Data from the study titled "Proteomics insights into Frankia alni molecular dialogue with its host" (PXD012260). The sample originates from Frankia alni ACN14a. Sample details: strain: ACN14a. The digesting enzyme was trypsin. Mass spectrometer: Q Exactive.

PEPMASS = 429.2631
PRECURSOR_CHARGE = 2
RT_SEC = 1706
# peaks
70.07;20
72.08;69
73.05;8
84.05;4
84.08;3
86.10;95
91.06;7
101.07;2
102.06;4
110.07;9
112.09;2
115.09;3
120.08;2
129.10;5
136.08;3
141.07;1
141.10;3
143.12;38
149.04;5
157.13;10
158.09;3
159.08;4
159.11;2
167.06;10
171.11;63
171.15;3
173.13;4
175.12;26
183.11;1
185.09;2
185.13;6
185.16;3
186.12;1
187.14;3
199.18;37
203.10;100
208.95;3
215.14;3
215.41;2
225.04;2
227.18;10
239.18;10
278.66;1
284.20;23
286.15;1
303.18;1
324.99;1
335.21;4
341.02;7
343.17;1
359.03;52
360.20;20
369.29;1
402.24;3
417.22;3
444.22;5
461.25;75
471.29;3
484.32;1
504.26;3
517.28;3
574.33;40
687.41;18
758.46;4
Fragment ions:
ion	m/z
Imm-L/I	86.10
y5	461.25
Imm-V	72.08
b2	171.11
y6	574.33
a2	143.12
int(LI-CO)	199.18
y1	175.12
b3	284.20
y4	360.20
y7	687.41
int(LI)	227.18
int(AL-CO)	157.13
int(AL)	185.13
y5-NH3	444.22
y8	758.46
int(TG)	159.08
y7-H2O++	335.21
int(IT-CO)	187.14
y1-NH3	158.09
int(IT)	215.14
Imm-R-NH3	112.09
y4-NH3	343.17
y3-NH3	286.15
y6-H2O++	278.66
int(TG-H2O)	141.07
y3	303.18
Match: VALITGGAR (high, 99%)
PTMs: none
Calculated monoisotopic mass: 856.5131 Da
Precursor mass error: -1.6 ppm
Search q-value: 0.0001
Species: Frankia alni
Measured neutral mass: 856.512 Da
Order taken from the database: G7-A8